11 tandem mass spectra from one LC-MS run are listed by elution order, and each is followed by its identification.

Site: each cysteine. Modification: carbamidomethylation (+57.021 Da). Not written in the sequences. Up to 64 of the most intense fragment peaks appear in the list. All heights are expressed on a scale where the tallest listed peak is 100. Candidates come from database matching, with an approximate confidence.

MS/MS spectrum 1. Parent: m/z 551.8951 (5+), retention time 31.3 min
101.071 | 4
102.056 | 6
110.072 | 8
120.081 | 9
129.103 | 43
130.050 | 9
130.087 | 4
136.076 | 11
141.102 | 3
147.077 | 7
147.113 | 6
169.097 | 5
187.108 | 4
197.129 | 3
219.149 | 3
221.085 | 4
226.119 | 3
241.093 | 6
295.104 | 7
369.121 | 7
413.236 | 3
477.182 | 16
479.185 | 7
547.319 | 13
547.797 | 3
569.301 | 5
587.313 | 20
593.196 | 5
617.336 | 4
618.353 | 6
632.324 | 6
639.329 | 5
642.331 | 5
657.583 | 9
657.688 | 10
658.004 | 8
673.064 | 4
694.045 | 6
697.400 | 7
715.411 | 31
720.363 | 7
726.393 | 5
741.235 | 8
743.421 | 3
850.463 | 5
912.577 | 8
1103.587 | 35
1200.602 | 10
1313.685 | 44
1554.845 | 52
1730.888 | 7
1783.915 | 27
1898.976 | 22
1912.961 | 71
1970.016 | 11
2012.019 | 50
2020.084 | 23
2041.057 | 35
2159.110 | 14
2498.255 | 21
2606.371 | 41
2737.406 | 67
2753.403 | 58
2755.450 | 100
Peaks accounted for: 129.103 [y1-H2O], 130.087 [y1-NH3], 136.076 [imm(Y)], 147.113 [y1], 547.319 [y5], 569.301 [b5-H2O], 587.313 [b5], 618.353 [y6], 697.400 [y7-H2O], 715.411 [y7], 1313.685 [b11-H2O], 1730.888 [b15], 1898.976 [b17], 1970.016 [b18], 2041.057 [b19], 2755.450 [prec]
Interpretation: TTIDRAKPVWYAGRDPAAAPATGNKK
Est. probability: 90%
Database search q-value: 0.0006
Order not shown by the fragments: T1-R5, A6-D15, P16-A17, T22-K25

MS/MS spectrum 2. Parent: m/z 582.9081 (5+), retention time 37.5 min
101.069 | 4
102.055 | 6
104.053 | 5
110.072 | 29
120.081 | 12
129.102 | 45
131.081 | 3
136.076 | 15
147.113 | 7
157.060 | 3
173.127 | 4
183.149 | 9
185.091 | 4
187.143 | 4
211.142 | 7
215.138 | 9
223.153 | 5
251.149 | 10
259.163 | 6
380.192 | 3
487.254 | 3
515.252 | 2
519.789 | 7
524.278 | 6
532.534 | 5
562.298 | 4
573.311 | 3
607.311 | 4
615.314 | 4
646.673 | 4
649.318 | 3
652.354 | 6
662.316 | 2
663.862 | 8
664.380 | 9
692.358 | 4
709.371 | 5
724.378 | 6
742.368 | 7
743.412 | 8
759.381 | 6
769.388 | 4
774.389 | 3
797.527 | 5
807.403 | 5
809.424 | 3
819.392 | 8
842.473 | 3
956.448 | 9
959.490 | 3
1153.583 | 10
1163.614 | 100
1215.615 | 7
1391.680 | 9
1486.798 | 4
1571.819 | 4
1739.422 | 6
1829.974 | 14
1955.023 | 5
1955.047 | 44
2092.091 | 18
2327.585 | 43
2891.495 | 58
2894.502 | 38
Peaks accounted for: 101.069 [imm(Q)], 102.055 [imm(E)], 110.072 [imm(H)], 129.102 [y1-H2O], 147.113 [y1], 223.153 [a2], 251.149 [b2], 380.192 [b3], 487.254 [y4-NH3], 607.311 [b5], 652.354 [y17^3], 819.392 [b7], 956.448 [b8], 1955.047 [y17], 2092.091 [b18]
Interpretation: HLEINPDHPIVETLRQKAEADKNDK
Est. probability: 90%
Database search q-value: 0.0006
Order not shown by the fragments: H1-L2, I4-N5, P6-D7, P9-A18, E19-D24

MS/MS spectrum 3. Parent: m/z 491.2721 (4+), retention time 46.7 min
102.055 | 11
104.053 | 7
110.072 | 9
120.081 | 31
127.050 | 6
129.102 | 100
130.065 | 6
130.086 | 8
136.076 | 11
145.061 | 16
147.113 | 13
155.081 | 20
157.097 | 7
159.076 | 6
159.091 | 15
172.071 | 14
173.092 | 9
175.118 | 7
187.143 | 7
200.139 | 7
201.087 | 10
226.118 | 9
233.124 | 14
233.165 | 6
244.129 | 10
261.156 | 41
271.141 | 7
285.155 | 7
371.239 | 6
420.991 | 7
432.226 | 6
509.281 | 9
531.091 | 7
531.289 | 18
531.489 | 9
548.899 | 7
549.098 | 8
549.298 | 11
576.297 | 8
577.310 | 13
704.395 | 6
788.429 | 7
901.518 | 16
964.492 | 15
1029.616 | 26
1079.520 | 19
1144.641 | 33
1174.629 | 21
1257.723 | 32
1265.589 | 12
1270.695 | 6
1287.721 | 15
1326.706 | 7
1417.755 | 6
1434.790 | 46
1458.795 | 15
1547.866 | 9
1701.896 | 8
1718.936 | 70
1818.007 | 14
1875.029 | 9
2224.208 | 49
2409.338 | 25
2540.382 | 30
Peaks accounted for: 120.081 [imm(F)], 127.050 [b2-H2O], 129.102 [y1-H2O], 130.086 [y1-NH3], 145.061 [b2], 147.113 [y1], 226.118 [b3-H2O], 244.129 [b3], 261.156 [y2], 271.141 [internal-VGN], 285.155 [internal-GNI], 432.226 [internal-GNIF], 576.297 [y5], 704.395 [y6], 788.429 [b8], 1174.629 [y10], 1270.695 [y11-NH3], 1287.721 [y11], 1417.755 [y12-NH3], 1434.790 [y12], 1547.866 [y13], 1701.896 [b16], 1718.936 [y15], 1818.007 [y16], 1875.029 [y17]
Interpretation: SGVGNIFIKNLDKSIDNK
Est. probability: 99%
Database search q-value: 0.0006
Order not shown by the fragments: G4-N5, K9-D12, S14-D16

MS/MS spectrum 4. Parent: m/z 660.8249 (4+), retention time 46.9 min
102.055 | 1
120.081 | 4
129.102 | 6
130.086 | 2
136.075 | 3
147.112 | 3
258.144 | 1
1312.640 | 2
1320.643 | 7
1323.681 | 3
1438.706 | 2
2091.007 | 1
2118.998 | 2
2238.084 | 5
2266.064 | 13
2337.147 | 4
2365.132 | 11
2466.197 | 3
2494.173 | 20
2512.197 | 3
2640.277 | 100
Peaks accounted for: 102.055 [imm(E)], 120.081 [imm(F)], 129.102 [y1-H2O], 130.086 [y1-NH3], 136.075 [imm(Y)], 147.112 [y1], 258.144 [y2-H2O], 1320.643 [prec^2], 1323.681 [y11], 1438.706 [y12], 2091.007 [a18], 2118.998 [b18], 2266.064 [b19], 2337.147 [a20], 2365.132 [b20], 2494.173 [b21], 2640.277 [prec]
Interpretation: RLFYSTFATDDRREGMTAFVEK
Est. probability: 90%
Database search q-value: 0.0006
Order not shown by the fragments: R1-D10, R12-A18

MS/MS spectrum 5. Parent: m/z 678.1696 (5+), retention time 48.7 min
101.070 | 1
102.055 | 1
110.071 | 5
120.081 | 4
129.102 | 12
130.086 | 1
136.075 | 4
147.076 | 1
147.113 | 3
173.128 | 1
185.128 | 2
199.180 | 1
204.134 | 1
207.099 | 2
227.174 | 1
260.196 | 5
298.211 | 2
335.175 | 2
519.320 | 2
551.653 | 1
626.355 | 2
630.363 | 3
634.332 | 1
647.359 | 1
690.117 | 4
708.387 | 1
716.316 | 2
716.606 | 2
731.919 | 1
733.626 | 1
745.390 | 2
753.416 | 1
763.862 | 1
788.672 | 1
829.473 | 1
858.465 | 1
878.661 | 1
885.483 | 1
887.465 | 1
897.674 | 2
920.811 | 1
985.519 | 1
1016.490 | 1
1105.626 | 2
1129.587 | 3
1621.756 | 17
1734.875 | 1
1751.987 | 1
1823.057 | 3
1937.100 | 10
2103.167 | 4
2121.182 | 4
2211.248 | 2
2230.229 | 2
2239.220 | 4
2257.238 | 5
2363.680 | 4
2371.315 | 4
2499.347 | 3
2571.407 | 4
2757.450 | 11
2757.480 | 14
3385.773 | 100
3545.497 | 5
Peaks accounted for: 102.055 [imm(E)], 110.071 [imm(H)], 129.102 [y1-H2O], 130.086 [y1-NH3], 147.113 [y1], 204.134 [y2], 335.175 [y3], 551.653 [b14^3], 630.363 [y6], 745.390 [y7], 753.416 [b20^3], 887.465 [y9], 1129.587 [y11], 1734.875 [y17], 1823.057 [b16], 1937.100 [b17], 2103.167 [b19-H2O], 2121.182 [b19], 2371.315 [b21], 2571.407 [b23], 2757.480 [b25]
Interpretation: RINRVTDRNITLSLVANPSHLEAADPVVMGK
Est. probability: 90%
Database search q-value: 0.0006
Order not shown by the fragments: R1-L14, V15-A16, P18-S19, P26-V28

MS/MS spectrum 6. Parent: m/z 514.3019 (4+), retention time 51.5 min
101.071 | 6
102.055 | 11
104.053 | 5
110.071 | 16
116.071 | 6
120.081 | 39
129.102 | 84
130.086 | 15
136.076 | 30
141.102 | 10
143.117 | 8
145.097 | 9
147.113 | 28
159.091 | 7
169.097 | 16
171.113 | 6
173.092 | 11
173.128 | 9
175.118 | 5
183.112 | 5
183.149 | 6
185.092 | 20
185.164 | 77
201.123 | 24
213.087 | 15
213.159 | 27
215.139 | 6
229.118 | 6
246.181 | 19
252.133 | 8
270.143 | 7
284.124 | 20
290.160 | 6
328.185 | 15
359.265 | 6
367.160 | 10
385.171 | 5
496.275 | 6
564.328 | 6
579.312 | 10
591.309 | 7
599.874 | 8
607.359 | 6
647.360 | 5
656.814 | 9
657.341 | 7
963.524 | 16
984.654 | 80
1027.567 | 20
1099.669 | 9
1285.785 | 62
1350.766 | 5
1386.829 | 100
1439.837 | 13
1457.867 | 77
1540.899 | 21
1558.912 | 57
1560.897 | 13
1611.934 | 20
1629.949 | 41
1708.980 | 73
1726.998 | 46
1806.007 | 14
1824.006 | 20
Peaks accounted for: 129.102 [y1-H2O], 130.086 [y1-NH3], 141.102 [internal-PA-CO], 145.097 [internal-AT-CO], 147.113 [y1], 169.097 [internal-PA], 173.092 [internal-AT], 185.092 [internal-DP-CO], 185.164 [a2], 201.123 [internal-ID-CO], 213.087 [internal-DP], 213.159 [b2], 229.118 [internal-ID], 246.181 [y2], 252.133 [internal-PAT-H2O], 270.143 [internal-PAT], 284.124 [internal-DPA], 328.185 [b3], 359.265 [y3], 385.171 [internal-DPAT], 496.275 [b5], 579.312 [b6-H2O], 599.874 [y10^2], 984.654 [y8], 1285.785 [y11], 1386.829 [y12], 1457.867 [y13], 1540.899 [y14-H2O], 1558.912 [y14], 1611.934 [y15-H2O], 1629.949 [y15], 1708.980 [y16-H2O], 1726.998 [y16], 1824.006 [y17-H2O]
Interpretation: VIDPATATSVDLRDIKIVK
Est. probability: 99%
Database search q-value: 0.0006
Order not shown by the fragments: V1-I2, V10-D11, L12-K16

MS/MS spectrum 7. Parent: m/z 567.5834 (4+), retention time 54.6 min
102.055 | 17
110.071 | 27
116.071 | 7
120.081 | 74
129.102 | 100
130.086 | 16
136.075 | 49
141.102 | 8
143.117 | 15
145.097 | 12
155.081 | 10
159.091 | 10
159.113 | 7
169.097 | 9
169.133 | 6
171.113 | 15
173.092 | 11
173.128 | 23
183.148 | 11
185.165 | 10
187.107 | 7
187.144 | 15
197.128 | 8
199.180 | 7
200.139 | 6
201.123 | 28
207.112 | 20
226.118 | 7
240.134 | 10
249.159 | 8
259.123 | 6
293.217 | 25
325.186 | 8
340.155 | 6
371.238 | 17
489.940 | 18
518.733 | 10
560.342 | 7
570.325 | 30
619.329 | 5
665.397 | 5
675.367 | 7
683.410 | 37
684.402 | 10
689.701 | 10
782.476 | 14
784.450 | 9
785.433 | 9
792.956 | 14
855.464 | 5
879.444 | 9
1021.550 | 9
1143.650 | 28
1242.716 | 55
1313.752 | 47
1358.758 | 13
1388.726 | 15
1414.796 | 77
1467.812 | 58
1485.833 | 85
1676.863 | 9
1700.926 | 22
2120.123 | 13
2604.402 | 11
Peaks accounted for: 129.102 [y1-H2O], 130.086 [y1-NH3], 560.342 [y5], 570.325 [b6], 665.397 [b7-H2O], 675.367 [y6], 683.410 [b7], 782.476 [b8], 784.450 [y16-NH3^2], 792.956 [y16^2], 1143.650 [y11], 1242.716 [y12], 1313.752 [y13], 1414.796 [y14], 1485.833 [y15]
Interpretation: SGKSPILVATAVAARGLDISNVK
Est. probability: 90%
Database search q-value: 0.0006
Order not shown by the fragments: S1-I6, A13-L17, I19-K23

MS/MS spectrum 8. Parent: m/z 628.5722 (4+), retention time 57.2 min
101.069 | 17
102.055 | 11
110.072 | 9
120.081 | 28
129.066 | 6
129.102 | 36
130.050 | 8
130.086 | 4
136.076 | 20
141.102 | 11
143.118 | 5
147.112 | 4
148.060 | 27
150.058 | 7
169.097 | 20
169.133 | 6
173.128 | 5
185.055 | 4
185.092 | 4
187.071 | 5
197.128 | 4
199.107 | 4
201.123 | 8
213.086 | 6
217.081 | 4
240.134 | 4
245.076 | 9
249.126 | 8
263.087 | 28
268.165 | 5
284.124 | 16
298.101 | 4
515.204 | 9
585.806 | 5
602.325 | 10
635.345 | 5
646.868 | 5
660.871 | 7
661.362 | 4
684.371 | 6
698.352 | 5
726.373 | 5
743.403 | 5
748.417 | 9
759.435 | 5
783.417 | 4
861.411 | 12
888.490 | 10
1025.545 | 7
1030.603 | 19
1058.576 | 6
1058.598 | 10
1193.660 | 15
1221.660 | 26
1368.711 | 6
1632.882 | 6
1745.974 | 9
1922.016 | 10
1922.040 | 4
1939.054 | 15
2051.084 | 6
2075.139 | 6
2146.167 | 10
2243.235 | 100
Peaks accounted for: 101.069 [imm(Q)], 102.055 [imm(E)], 120.081 [imm(F)], 130.050 [y1-H2O], 136.076 [imm(Y)], 148.060 [y1], 201.123 [a2], 245.076 [y2-H2O], 263.087 [y2], 602.325 [b10-H2O^2], 660.871 [b11^2], 888.490 [b7], 1025.545 [b18^2], 1030.603 [a9], 1058.598 [b9], 1193.660 [a10], 1221.660 [b10], 1922.040 [b17]
Interpretation: DIRKFLDGIYVSEKGTVQQADE
Est. probability: 90%
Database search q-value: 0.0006
Order not shown by the fragments: D1-D7, G8-I9, S12-V17, Q19-A20

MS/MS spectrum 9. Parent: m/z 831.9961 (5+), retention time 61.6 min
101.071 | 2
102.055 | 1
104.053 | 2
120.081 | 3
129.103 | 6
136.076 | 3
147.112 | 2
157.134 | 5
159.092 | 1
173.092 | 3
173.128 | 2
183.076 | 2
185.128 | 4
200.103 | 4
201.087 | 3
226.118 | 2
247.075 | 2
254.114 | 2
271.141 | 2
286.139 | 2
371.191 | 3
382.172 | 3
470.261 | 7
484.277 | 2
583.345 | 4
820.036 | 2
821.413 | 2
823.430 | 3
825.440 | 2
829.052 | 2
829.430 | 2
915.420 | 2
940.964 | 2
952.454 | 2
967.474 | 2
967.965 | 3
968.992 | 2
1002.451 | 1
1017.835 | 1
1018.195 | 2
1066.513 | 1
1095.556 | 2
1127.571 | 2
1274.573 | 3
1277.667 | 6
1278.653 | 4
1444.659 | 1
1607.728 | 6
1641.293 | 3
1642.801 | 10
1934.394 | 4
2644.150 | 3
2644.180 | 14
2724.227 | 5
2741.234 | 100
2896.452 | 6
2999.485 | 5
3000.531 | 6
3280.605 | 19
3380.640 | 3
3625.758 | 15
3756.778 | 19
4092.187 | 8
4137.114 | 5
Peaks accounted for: 101.071 [imm(Q)], 102.055 [a1], 104.053 [imm(M)], 129.103 [y1-H2O], 136.076 [imm(Y)], 147.112 [y1], 173.092 [a2], 183.076 [b2-H2O], 201.087 [b2], 254.114 [b3-H2O], 271.141 [internal-AAQ], 286.139 [internal-GVE], 382.172 [b4-H2O], 823.430 [y7], 967.965 [y16^2], 1066.513 [y9], 1444.659 [y12], 1607.728 [y13], 1934.394 [y33-NH3^2], 3280.605 [y28], 3625.758 [y31], 3756.778 [y32]
Interpretation: EAAQMDMVNDGVEDLRGKYVTLIYTNYENGKNDYVK
Est. probability: 90%
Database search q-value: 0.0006
Order not shown by the fragments: E1-A2, A3-Q4, D6-V8, N9-V20, T21-I23, T25-Y27, E28-N29, G30-V35

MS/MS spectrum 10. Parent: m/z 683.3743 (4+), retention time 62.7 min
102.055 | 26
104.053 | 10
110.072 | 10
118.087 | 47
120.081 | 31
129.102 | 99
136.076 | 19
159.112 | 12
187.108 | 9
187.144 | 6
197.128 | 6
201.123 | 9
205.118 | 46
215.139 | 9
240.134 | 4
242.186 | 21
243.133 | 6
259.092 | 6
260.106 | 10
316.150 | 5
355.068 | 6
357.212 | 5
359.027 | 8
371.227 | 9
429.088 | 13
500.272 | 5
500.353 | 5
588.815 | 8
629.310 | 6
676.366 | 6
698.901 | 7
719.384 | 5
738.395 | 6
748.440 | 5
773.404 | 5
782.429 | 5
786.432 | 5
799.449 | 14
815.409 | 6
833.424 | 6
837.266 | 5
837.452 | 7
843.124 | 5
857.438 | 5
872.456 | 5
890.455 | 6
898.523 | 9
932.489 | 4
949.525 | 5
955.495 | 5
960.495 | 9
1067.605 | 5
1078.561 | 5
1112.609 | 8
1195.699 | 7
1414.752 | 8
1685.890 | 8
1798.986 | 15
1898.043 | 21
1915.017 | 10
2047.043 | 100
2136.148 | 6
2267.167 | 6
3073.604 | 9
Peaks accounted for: 102.055 [imm(E)], 118.087 [y1], 187.108 [y2-H2O], 205.118 [y2], 242.186 [b2], 316.150 [y3-H2O], 357.212 [internal-EVK], 371.227 [internal-KEI], 500.272 [internal-KEIE], 698.901 [b13^2], 748.440 [b14^2], 782.429 [b7-NH3], 799.449 [b7], 815.409 [y7-H2O], 833.424 [y7], 898.523 [b8], 932.489 [y8], 949.525 [b18^2], 1112.609 [b10], 1798.986 [b17], 1898.043 [b18]
Interpretation: IKTVVEEVVDGKVVSSEVKEIEESV
Est. probability: 90%
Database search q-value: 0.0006
Order not shown by the fragments: I1-K2, T3-E7, V9-D10, G11-V13, S15-E17, K19-E23

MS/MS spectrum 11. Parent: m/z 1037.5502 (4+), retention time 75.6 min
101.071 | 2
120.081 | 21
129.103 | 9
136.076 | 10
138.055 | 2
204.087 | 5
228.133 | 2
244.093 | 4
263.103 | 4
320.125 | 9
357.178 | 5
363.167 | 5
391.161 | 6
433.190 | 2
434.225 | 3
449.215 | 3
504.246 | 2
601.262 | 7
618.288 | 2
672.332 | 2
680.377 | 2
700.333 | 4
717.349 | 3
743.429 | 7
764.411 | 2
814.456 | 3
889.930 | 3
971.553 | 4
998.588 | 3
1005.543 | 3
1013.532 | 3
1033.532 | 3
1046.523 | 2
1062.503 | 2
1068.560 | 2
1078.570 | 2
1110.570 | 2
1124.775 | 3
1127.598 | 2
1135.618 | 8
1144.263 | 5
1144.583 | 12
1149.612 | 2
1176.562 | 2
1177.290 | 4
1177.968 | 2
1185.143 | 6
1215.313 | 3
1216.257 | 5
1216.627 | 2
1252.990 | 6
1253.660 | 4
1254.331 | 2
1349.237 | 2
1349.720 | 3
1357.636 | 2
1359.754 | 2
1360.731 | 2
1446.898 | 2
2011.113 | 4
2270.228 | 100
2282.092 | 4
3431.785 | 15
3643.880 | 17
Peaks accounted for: 101.071 [imm(Q)], 120.081 [imm(F)], 129.103 [y1-H2O], 136.076 [imm(Y)], 228.133 [internal-LN], 244.093 [internal-DGA], 263.103 [b2], 320.125 [b3], 357.178 [internal-DGAL], 363.167 [a4], 391.161 [b4], 434.225 [y4], 504.246 [b5], 601.262 [b6-NH3], 618.288 [b6], 680.377 [y13^2], 700.333 [b7-NH3], 717.349 [b7], 743.429 [y7], 814.456 [y8], 1005.543 [y18^2], 1046.523 [b10], 1078.570 [y10], 1135.618 [y20^2], 1144.263 [y30^3], 1149.612 [y11], 1177.290 [y31^3], 1185.143 [y21^2], 1215.313 [y32^3], 1252.990 [y33^3], 1349.237 [y24^2], 1359.754 [y13], 2270.228 [y20], 3643.880 [y32]
Interpretation: FDGALNVDLTEFQTNLVPYPRIHFPLATYAPVISAEK
Est. probability: 90%
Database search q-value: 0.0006
Order not shown by the fragments: F1-D2, D8-T10, E11-Q13, T14-L16, P18-Y19, P20-F24, P25-L26, T28-Y29, P31-I33, S34-K37

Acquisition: The sample analysed here came from Mus musculus. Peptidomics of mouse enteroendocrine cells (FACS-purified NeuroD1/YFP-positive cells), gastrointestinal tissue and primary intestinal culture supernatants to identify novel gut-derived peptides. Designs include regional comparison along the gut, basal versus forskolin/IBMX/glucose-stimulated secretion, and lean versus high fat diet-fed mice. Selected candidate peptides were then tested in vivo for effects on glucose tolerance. Digestion enzyme: trypsin. The spectra were recorded on Q Exactive.